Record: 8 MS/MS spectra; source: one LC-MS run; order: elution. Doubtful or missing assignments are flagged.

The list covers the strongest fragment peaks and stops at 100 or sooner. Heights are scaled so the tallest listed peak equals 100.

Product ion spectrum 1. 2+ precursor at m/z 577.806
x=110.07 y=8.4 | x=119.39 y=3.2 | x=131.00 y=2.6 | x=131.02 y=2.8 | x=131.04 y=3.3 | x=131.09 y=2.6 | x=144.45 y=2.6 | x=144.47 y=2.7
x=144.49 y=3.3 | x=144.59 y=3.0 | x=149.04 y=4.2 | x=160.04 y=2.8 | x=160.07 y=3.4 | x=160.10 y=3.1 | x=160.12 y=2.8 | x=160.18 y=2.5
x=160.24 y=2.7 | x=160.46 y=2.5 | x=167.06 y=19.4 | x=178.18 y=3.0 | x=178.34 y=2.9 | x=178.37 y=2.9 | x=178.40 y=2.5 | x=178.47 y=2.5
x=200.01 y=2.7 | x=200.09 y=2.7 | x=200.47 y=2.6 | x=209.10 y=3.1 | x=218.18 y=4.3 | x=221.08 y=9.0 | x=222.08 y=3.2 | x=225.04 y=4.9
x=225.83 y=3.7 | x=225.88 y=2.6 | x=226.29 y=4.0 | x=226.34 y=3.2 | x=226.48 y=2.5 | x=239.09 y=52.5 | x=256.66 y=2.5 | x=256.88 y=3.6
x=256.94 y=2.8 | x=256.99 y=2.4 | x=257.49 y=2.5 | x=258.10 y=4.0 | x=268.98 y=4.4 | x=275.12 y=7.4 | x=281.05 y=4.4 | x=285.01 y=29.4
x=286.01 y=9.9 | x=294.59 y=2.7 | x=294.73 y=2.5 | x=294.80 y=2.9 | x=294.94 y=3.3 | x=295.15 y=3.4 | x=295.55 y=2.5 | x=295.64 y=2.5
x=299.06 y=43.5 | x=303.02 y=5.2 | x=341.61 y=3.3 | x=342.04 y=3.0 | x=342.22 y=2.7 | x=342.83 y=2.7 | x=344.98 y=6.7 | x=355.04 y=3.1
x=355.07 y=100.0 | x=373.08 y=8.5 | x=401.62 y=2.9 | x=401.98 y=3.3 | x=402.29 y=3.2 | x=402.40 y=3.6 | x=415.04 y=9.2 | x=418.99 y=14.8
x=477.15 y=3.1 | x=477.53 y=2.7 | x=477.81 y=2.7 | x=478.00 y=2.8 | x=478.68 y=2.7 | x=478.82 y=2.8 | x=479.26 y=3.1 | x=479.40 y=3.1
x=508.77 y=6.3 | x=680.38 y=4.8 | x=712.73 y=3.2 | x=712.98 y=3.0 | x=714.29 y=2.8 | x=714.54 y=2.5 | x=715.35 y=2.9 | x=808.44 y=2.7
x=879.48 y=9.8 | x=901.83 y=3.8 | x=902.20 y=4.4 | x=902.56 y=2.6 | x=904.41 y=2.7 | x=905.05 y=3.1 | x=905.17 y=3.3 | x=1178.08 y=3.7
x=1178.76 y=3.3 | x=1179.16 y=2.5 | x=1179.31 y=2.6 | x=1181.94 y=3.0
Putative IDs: unidentified

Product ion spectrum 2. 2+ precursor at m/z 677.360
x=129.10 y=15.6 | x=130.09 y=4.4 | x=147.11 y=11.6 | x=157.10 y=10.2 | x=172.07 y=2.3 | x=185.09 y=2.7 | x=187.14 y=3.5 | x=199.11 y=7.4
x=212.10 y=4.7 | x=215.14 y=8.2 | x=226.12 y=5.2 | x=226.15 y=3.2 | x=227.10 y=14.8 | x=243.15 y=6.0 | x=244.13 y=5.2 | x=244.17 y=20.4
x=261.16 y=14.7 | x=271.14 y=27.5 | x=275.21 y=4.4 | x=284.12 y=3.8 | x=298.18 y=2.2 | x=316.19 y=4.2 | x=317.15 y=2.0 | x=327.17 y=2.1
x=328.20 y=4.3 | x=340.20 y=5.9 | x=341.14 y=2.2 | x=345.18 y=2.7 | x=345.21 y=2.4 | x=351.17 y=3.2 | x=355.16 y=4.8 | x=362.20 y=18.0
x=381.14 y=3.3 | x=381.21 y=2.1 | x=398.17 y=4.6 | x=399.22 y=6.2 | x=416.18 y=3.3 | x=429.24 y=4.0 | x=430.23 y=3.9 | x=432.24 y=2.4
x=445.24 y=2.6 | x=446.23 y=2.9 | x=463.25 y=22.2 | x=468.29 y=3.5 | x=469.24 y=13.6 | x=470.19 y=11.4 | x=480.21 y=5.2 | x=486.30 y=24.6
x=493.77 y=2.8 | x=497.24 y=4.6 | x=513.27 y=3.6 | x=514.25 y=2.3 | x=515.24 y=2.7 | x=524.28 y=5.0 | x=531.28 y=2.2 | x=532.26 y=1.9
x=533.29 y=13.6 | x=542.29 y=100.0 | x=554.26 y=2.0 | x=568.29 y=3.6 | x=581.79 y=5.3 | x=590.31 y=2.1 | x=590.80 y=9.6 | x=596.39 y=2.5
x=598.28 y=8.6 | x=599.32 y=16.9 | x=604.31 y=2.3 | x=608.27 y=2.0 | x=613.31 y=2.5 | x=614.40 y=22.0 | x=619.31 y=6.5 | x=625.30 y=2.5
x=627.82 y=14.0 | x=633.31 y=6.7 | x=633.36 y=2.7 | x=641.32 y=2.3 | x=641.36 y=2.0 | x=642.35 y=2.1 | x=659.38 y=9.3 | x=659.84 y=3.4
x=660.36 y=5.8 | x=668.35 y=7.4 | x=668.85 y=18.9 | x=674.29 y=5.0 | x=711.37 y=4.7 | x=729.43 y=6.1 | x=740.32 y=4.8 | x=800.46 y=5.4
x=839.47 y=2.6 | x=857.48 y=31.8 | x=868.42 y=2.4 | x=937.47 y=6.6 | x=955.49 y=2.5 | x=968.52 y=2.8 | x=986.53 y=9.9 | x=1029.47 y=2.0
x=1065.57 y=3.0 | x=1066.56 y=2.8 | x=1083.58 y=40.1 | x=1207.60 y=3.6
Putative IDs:
- VGNPEGADKPNKK	confident
Backbone bonds with an ion: 11 of 12
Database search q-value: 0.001
Protein match: Fructose-bisphosphate aldolase (A0A0F7SJ72)
Position in protein: 316-328
Fragment annotation: a2 (129.10); y1-NH3 (130.09); y1 (147.11); b2 (157.10); GN internal (172.07); PE-CO internal (199.11); NP internal (212.10); KP internal (226.15); PE internal (227.10); a3 (243.15); DK internal (244.13); b3 (271.14); y2 (275.21); PEG internal (284.12); KPN internal (340.20); NPE internal (341.14); b4-NH3 (351.17); PEGA internal (355.16); GNPE internal (398.17); y8²⁺ (429.24); y4-H2O (468.29); a5 (469.24); PEGAD internal (470.19); b5-NH3 (480.21); y4 (486.30); y9²⁺ (493.77); b5 (497.24); y10-H2O²⁺ (533.29); y10²⁺ (542.29); b6 (554.26); y11-H2O²⁺ (590.31); y11-NH3²⁺ (590.80); PEGADK internal (598.28); y11²⁺ (599.32); b12²⁺ (604.31); b7-NH3 (608.27); y5 (614.40); y12-NH3²⁺ (619.31); b7 (625.30); y12²⁺ (627.82); prec-H2O²⁺ (668.35); prec-NH3²⁺ (668.85); y6 (729.43); b8 (740.32); y7 (800.46); y8-H2O (839.47); y8 (857.48); b9 (868.42); y9-H2O (968.52); y9 (986.53); y10-H2O (1065.57); y10-NH3 (1066.56); y10 (1083.58); b12 (1207.60)

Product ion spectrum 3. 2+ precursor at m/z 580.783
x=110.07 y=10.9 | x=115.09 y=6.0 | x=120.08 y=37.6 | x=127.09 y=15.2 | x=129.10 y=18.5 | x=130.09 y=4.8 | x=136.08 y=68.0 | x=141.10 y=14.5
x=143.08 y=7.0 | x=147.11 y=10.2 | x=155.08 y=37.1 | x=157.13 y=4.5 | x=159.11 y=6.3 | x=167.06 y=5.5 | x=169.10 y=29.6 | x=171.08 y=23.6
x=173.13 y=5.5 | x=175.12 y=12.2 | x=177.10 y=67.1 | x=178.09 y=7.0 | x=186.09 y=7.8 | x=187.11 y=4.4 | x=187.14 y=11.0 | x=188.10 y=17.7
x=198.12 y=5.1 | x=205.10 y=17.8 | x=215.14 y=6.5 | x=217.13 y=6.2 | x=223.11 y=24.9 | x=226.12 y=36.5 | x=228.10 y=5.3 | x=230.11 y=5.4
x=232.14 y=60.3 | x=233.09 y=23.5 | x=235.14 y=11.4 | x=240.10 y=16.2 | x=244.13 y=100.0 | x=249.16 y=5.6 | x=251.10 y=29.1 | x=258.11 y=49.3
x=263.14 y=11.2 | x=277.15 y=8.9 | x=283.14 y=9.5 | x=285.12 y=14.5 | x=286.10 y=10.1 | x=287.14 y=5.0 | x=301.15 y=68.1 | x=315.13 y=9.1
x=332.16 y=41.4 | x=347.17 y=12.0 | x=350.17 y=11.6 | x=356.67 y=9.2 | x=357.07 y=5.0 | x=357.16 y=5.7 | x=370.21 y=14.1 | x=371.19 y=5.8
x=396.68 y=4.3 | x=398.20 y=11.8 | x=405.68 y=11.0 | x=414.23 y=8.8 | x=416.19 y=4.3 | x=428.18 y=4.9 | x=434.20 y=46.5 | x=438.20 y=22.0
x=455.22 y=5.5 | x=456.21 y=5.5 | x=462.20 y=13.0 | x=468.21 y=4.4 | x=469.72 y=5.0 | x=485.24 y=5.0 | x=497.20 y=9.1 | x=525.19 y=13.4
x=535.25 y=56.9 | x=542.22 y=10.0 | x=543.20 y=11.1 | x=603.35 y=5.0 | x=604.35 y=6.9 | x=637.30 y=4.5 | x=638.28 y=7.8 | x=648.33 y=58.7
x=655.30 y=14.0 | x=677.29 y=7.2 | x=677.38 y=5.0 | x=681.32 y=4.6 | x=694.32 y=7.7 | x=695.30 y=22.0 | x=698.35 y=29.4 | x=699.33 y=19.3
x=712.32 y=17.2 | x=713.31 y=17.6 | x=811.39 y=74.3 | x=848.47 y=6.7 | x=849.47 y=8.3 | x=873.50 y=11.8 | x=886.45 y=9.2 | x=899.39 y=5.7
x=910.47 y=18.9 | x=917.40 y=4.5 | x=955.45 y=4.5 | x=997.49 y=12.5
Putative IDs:
- YSVYLTSN(+0.98)GR	confident
Backbone bonds with an ion: 9 of 9
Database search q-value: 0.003
Protein match: Aspartate aminotransferase (A0A0F7SKG2)
Position in protein: 375-384
Fragment annotation: imm(Y) (136.08); y1 (175.12); a2 (223.11); y2 (232.14); b2-H2O (233.09); b2 (251.10); b3-H2O (332.16); y3 (347.17); b3 (350.17); y4-H2O (416.19); y4 (434.20); y5 (535.25); y6 (648.33); y7 (811.39); y8 (910.47); y9 (997.49)

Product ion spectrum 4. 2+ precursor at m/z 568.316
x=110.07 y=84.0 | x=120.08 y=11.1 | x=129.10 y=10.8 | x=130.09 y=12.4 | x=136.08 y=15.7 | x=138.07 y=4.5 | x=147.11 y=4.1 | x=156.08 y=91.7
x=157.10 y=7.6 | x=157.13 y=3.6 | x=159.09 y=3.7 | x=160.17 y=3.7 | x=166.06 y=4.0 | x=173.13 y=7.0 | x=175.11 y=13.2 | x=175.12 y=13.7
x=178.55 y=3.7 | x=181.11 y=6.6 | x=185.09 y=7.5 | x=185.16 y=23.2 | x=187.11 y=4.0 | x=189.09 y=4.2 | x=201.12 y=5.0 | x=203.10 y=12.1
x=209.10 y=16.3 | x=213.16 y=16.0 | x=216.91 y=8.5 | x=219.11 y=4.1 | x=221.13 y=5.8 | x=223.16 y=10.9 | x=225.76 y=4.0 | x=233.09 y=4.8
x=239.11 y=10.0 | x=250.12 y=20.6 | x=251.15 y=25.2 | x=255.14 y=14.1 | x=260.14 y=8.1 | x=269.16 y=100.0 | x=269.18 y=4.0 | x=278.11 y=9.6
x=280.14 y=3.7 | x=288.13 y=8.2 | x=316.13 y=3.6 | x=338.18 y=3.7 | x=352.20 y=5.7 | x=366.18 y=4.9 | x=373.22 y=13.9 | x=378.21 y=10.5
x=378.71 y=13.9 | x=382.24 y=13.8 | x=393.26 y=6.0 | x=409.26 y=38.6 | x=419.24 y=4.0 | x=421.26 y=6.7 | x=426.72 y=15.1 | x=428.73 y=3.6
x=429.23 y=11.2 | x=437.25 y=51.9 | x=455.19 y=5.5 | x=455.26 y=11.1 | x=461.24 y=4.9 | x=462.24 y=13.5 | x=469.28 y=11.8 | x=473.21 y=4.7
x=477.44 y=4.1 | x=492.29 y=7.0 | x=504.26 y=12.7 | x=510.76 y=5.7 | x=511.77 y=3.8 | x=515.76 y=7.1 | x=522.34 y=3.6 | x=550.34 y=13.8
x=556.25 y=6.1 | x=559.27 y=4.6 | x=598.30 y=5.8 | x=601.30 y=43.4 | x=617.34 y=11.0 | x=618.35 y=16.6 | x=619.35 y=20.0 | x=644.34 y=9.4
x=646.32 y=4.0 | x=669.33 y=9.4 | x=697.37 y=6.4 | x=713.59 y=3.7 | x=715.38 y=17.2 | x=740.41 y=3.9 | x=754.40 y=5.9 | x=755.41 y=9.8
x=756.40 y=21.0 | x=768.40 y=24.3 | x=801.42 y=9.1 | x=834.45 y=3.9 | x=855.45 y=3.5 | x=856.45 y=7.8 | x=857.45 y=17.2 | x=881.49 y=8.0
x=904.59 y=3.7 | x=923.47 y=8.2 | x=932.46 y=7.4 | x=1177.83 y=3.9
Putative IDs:
- IVAHAFEIVH	confident
Backbone bonds with an ion: 8 of 9
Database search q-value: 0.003
Protein match: 40s ribosomal protein s5-1 (A0A0F7SQ88)
Position in protein: 96-105
Fragment annotation: imm(H) (110.07); imm(F) (120.08); y1-H2O (138.07); y1 (156.08); a2 (185.16); b2 (213.16); y2 (255.14); AHA internal (280.14); a4 (393.26); b4 (421.26); y7²⁺ (426.72); AFEI internal (461.24); y8²⁺ (462.24); b5 (492.29); y9²⁺ (511.77); y5 (644.34); y6-H2O (697.37); y6 (715.38); a7 (740.41); b7 (768.40); b8 (881.49); y8 (923.47)

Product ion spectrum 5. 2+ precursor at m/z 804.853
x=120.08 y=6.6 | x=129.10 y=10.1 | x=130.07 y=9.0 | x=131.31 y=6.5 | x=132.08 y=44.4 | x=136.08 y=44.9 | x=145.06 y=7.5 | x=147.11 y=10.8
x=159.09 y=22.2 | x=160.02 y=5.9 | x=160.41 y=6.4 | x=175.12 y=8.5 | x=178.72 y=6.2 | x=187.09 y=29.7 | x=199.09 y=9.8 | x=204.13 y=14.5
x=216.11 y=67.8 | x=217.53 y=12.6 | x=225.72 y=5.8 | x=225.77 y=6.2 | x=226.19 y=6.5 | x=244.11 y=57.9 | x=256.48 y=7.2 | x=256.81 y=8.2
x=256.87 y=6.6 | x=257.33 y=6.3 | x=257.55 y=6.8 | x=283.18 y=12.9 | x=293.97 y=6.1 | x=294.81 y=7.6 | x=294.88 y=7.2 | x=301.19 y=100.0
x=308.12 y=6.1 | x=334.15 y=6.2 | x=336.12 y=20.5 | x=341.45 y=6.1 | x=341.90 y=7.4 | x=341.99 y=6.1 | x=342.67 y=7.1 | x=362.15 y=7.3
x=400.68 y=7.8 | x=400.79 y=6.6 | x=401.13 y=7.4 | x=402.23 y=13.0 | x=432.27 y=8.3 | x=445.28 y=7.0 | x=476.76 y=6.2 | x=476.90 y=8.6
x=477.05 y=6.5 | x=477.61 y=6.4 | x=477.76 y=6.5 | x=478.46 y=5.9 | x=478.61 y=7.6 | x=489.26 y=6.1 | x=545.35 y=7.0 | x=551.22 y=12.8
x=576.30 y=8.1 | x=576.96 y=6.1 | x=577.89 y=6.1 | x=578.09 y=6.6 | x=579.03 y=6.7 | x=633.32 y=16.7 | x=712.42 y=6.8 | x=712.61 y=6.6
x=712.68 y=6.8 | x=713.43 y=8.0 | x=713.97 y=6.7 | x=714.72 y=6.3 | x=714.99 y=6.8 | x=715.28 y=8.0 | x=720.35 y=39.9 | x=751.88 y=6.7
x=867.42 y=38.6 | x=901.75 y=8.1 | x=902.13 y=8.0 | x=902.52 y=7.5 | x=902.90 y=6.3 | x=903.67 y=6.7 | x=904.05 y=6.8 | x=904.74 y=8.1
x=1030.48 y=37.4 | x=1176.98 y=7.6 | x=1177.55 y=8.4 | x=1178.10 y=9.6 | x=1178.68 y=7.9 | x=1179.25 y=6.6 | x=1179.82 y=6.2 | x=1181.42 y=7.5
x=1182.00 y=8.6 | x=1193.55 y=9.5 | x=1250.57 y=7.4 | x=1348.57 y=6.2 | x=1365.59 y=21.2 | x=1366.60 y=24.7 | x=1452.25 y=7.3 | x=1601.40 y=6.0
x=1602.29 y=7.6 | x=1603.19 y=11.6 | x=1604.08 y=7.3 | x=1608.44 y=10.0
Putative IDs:
- GWN(+0.98)GYYFSGSSTPGK	fairly confident
Backbone bonds with an ion: 13 of 14
Protein match: Short-chain dehydrogenase (A0A0F7SEF7)
Position in protein: 280-294
Fragment annotation: imm(F) (120.08); y1-H2O (129.10); imm(Y) (136.08); SG internal (145.06); y1 (147.11); imm(W) (159.09); y2 (204.13); a2 (216.11); b2 (244.11); y3-H2O (283.18); y3 (301.19); N(+0.98)GY internal (336.12); y4 (402.23); y5 (489.26); y6 (576.30); y7 (633.32); y8 (720.35); y9 (867.42); y10 (1030.48); y11 (1193.55); y12 (1250.57); y13-NH3 (1348.57); y13 (1365.59); y13+i (1366.60)

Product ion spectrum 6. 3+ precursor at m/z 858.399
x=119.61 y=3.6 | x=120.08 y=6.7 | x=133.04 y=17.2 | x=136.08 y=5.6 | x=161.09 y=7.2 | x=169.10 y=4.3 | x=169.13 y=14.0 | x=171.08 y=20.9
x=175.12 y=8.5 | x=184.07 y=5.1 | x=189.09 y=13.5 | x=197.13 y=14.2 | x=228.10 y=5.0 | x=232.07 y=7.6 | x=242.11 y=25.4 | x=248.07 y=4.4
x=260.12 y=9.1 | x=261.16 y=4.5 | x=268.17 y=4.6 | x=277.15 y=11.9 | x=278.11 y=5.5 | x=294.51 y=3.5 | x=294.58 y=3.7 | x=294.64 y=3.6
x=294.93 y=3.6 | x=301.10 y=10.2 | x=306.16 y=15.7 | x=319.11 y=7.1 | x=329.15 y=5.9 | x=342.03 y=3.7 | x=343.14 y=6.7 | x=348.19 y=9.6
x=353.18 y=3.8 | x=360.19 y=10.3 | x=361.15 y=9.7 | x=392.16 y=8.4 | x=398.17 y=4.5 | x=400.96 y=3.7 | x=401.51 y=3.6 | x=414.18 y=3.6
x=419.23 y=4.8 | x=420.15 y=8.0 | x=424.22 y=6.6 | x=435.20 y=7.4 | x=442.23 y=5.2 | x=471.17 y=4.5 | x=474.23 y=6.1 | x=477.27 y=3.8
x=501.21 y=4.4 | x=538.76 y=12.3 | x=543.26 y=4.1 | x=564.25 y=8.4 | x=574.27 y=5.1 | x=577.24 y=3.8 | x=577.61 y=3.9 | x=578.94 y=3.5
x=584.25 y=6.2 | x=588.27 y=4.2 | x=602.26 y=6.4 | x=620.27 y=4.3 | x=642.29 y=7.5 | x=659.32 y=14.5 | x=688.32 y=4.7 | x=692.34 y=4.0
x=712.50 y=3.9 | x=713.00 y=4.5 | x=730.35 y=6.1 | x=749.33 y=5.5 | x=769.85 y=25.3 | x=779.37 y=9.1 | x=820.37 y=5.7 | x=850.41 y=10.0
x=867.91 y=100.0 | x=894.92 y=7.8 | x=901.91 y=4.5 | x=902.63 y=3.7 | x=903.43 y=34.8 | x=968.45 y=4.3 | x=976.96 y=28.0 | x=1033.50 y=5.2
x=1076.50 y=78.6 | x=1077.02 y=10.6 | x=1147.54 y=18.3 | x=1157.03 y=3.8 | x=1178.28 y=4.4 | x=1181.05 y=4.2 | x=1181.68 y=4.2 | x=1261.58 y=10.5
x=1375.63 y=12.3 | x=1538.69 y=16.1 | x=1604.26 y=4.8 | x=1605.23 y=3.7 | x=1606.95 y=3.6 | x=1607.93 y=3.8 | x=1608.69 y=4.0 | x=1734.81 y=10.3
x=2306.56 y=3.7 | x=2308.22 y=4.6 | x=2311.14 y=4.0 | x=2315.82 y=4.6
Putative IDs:
- TSAC(+57.02)SLFAPVYNNAPEASKEEMR isolated at M+1	confident
Backbone bonds with an ion: 19 of 22
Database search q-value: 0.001
Protein match: Protein phosphatase 2A regulatory subunit A and related proteins (A0A0F7SH63)
Position in protein: 139-161
Fragment annotation: imm(F) (120.08); imm(C(cam)) (133.04); imm(Y) (136.08); a2 (161.09); AP internal (169.10); PV-CO internal (169.13); b2-H2O (171.08); y1 (175.12); b2 (189.09); PV internal (197.13); AC(+57.02) internal (232.07); b3-H2O (242.11); C(+57.02)S internal (248.07); b3 (260.12); LF internal (261.16); APV internal (268.17); YN internal (278.11); SAC(+57.02)-H2O internal (301.10); y2 (306.16); SAC(+57.02) internal (319.11); C(+57.02)SL-H2O internal (343.14); SLF internal (348.19); PVY internal (360.19); C(+57.02)SL internal (361.15); a4 (392.16); SLFA internal (419.23); b4 (420.15); y3 (435.20); PVYN internal (474.23); y9²⁺ (538.76); y4 (564.25); y10²⁺ (574.27); PVYNN internal (588.27); b6-H2O (602.26); b6 (620.27); PVYNNA internal (659.32); y12²⁺ (688.32); y5 (692.34); b7-H2O (749.33); y13²⁺ (769.85); y6 (779.37); b8-H2O (820.37); y7 (850.41); y15²⁺ (867.91); y16-NH3²⁺ (894.92); y16²⁺ (903.43); y17-NH3²⁺ (968.45); y17²⁺ (976.96); y18²⁺ (1033.50); y9 (1076.50); y19²⁺ (1077.02); y10 (1147.54); y20²⁺ (1157.03); y11 (1261.58); y12 (1375.63); y13 (1538.69); y15 (1734.81)

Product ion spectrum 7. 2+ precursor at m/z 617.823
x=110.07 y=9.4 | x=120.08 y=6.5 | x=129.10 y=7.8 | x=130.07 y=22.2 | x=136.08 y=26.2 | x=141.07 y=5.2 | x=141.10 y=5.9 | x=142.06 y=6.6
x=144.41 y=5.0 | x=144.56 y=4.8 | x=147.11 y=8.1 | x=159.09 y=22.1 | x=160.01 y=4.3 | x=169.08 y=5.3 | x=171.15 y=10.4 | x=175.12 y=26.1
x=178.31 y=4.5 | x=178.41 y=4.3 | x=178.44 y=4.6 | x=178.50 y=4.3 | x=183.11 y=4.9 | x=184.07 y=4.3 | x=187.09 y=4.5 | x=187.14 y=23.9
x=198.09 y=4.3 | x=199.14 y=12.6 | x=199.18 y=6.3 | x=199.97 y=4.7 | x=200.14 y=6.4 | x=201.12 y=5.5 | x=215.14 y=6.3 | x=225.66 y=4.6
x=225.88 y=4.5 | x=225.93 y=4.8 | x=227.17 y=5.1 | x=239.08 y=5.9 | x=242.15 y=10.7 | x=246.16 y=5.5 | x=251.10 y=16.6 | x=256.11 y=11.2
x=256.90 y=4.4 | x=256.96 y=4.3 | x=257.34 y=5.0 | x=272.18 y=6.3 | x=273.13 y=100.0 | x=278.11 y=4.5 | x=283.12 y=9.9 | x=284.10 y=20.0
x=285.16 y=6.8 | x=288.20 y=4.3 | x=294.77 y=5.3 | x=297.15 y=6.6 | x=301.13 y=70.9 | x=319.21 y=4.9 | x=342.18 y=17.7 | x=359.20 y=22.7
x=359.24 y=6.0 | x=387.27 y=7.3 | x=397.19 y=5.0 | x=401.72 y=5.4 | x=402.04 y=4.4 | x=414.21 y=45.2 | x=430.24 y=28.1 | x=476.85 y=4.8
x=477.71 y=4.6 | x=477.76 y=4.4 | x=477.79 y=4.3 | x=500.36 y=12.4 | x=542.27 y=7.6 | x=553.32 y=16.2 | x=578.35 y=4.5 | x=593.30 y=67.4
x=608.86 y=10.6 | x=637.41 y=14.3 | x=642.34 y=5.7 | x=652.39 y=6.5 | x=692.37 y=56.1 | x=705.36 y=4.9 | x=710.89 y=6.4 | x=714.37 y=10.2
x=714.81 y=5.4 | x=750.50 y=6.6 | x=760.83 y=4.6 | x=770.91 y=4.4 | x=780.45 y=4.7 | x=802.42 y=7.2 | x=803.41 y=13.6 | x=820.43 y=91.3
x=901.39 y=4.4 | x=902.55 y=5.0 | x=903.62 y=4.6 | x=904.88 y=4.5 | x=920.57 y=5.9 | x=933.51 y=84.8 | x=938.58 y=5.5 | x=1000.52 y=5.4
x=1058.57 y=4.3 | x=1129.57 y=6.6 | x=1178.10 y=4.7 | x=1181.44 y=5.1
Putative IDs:
- NWLQVYAPSR isolated at M+1	confident
Backbone bonds with an ion: 7 of 9
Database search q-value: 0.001
Protein match: 1,4-alpha-glucan-branching enzyme (A0A0F7SMD3)
Position in protein: 675-684
Fragment annotation: imm(Y) (136.08); imm(W) (159.09); y1 (175.12); LQ internal (242.15); a2 (273.13); b2-H2O (283.12); b2-NH3 (284.10); y5²⁺ (297.15); b2 (301.13); y3-NH3 (342.18); y3 (359.20); b3-NH3 (397.19); y7-H2O²⁺ (401.72); b3 (414.21); y4 (430.24); b4 (542.27); y5 (593.30); y6 (692.37); y7-H2O (802.42); y7-NH3 (803.41); y7 (820.43); y8 (933.51)

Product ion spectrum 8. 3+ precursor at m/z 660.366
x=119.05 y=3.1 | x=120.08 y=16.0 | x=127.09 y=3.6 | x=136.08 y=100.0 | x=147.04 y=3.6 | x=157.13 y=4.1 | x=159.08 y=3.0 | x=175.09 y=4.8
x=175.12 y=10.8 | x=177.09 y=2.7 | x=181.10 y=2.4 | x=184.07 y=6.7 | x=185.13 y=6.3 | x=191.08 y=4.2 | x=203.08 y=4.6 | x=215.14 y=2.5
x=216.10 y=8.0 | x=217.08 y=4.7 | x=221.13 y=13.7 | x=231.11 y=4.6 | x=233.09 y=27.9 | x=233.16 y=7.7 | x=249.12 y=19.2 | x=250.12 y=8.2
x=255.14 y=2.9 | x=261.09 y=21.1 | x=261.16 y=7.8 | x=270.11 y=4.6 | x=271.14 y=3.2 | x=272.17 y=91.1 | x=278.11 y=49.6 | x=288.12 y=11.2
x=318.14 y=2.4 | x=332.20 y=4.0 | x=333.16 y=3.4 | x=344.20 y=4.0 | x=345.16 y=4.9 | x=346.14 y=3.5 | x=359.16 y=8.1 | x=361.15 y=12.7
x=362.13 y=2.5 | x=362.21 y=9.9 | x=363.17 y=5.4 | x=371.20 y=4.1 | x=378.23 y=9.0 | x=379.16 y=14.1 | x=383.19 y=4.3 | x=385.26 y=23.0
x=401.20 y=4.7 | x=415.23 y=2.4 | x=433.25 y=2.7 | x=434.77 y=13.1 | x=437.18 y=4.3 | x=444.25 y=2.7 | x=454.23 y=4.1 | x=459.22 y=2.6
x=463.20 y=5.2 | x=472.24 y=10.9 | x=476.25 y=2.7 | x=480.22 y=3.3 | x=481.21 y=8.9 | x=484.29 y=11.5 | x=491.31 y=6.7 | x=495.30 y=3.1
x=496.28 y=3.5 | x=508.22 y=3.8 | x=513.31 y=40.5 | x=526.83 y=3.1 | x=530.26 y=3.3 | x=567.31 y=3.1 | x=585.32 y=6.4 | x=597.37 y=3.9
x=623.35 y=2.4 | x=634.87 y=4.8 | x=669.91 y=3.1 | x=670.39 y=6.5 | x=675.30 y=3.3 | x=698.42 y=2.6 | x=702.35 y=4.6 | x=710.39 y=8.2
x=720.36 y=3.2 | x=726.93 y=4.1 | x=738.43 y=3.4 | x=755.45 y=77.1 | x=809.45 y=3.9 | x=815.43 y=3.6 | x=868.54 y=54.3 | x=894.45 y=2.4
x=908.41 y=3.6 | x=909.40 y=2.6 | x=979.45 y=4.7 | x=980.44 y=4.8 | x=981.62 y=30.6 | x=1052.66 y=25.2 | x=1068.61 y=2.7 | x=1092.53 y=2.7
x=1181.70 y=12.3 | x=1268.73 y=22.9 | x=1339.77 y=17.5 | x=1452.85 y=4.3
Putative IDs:
- YNTFLASEALIK(+114.04)QIPR isolated at M+1	confident
Backbone bonds with an ion: 14 of 15
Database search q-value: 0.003
Protein match: Ribosomal protein (A0A0F7SE76)
Position in protein: 109-124
Fragment annotation: imm(F) (120.08); imm(Y) (136.08); LA-CO internal (157.13); AS internal (159.08); y1 (175.12); LA internal (185.13); NT internal (216.10); SE internal (217.08); TF-CO internal (221.13); TF-H2O internal (231.11); FL-CO internal (233.16); TF internal (249.12); a2 (250.12); y2-NH3 (255.14); b2-NH3 (261.09); FL internal (261.16); ASE-H2O internal (270.11); y2 (272.17); b2 (278.11); ASE internal (288.12); FLA internal (332.20); TFL-H2O internal (344.20); NTF-H2O internal (345.16); ASEA internal (359.16); b3-H2O (361.15); b3-NH3 (362.13); TFL internal (362.21); NTF internal (363.17); K(+114.04)Q internal (371.20); y5²⁺ (378.23); b3 (379.16); y3 (385.26); LASE internal (401.20); TFLA internal (433.25); y6²⁺ (434.77); NTFL internal (476.25); IK(+114.04)Q internal (484.29); y7²⁺ (491.31); y4-H2O (495.30); b4-H2O (508.22); y4 (513.31); y8²⁺ (526.83); LIK(+114.04)Q internal (597.37); y10²⁺ (634.87); y11²⁺ (670.39); y12²⁺ (726.93); y5-NH3 (738.43); y5 (755.45); y6 (868.54); b8-H2O (908.41); b8-NH3 (909.40); b9-H2O (979.45); b9-NH3 (980.44); y7 (981.62); y8 (1052.66); b10-H2O (1092.53); y9 (1181.70); y10 (1268.73); y11 (1339.77); y12 (1452.85)

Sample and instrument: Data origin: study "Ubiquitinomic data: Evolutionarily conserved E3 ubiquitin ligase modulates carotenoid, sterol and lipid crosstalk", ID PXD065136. The analysed material came from Phaffia rhodozyma. Experimental condition: strain: CBS 6938; material: cells; time: 12 h culture; extract: K-ε-GG ubiquitin remnant peptide enrichment. Digested with trypsin. For these measurements the instrument was Q Exactive HF-X and fragmentation was done by HCD.